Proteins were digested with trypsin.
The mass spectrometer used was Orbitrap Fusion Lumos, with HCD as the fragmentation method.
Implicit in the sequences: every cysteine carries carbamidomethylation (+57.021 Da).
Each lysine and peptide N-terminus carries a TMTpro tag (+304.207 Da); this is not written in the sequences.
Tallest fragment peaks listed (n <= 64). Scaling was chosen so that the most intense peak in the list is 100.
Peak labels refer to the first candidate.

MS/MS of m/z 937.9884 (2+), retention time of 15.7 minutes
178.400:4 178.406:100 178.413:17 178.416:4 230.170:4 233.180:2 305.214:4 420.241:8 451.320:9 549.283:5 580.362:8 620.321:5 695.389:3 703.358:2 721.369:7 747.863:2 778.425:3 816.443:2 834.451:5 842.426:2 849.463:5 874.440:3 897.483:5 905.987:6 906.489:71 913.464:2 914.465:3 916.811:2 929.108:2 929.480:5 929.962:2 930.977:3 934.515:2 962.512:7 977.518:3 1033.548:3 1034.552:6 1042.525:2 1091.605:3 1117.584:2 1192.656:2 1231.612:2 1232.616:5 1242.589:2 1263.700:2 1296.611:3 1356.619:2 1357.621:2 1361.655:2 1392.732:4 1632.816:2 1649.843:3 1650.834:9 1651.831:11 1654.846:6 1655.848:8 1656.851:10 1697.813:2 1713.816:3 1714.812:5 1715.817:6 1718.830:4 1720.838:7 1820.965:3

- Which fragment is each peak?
  * 451.320 = y1 +K
* 580.362 = y2 +E
* 695.389 = y3 +D
* 842.426 = y4 +M(ox)
* 913.464 = y5 +A
* 420.241 = b1 +D
* 549.283 = b2 +E
* 620.321 = b3 +A
* 721.369 = b4 +T
* 834.451 = b5 +L
* 962.512 = b6 +Q
* 1033.548 = b7 +A
* 778.425 = y4-64
* 849.463 = y5-64
* 977.518 = y6-64
* 703.358 = b4-18
* 816.443 = b5-18
* 1231.612 = b9-64
* 934.515 = a6
* 905.987 = prec-64^2+
* 929.480 = prec-17^2+
* 305.214 = whole tag

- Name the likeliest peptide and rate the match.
  DEATLQAM(ox)DEK, 99%

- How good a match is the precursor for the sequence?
  Against the calculated m/z of 937.9867, the error is +1.8 ppm.

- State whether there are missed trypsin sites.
  No site was missed.

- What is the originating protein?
  Kynurenine--oxoglutarate transaminase 1 (KYAT1, Q16773), residues 404 to 414.